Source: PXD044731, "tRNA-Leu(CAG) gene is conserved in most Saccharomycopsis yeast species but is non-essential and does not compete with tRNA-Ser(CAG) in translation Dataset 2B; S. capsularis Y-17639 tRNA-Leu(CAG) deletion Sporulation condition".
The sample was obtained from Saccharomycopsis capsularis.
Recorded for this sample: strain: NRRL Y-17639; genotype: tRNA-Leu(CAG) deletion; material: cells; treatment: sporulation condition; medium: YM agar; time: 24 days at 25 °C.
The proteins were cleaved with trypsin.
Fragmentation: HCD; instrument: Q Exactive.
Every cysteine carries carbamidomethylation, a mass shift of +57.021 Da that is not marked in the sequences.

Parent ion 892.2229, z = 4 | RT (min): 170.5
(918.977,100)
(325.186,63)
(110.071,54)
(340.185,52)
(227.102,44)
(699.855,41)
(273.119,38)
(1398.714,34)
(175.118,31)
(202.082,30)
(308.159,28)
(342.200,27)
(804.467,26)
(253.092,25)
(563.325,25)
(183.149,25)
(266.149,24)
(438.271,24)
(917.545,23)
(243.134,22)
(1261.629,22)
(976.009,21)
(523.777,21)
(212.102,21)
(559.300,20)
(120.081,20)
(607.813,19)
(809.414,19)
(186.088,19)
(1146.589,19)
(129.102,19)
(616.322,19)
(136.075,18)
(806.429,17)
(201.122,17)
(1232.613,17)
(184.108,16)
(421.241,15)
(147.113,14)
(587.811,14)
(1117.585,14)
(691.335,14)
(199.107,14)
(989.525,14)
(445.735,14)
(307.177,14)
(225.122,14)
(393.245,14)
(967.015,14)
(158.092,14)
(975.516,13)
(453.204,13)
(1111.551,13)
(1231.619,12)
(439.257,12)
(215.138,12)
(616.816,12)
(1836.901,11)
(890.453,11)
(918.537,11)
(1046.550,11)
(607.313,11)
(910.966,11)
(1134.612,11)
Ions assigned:
918.977,y16++
325.186,b3
110.071,imm(H)
340.185,int(LPE)
227.102,int(PE)
699.855,y12++
273.119,int(SNA)
1398.714,y12
175.118,y1
202.082,int(SN)
308.159,b3-NH3
342.200,int(ELV)
804.467,y7
253.092,int(HD)
563.325,y4
438.271,b4
917.545,y8
243.134,int(EL)
1261.629,y11
976.009,y17++ isotope
523.777,b10++
212.102,b2
559.300,b11++
120.081,imm(F)
607.813,b13-NH3++
186.088,int(NA)
616.322,b13++
201.122,int(LS)
1232.613,b13 isotope
184.108,a2
421.241,b4-NH3
587.811,b12++
1117.585,b11
691.335,y12-NH3++
199.107,int(PE-CO)
989.525,b9
445.735,b8++
307.177,b3-H2O
225.122,int(EL-H2O)
967.015,y17-NH3++
158.092,y1-NH3
975.516,y17++
453.204,int(SIHD)
1111.551,y20++
1231.619,b13
215.138,int(EL-CO)
890.453,b8
1046.550,b10
607.313,b13-H2O++
Shortlist:
- NPILSIHDVGAGGLSNALPELVHDNDLGAIFQLR (0.99)
Mass error: -1.8 ppm
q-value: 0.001
Protein: Phosphoribosylformylglycinamidine synthase (DASC09_040310, A0AAV5QQ65)
Position in protein: 552-585
Termini: one end was not made by the enzyme
Residues the ladder does not order: N1-P2, S5-D8, S15-A17, P19-V22, D24-D26, G28-I30, F31-L33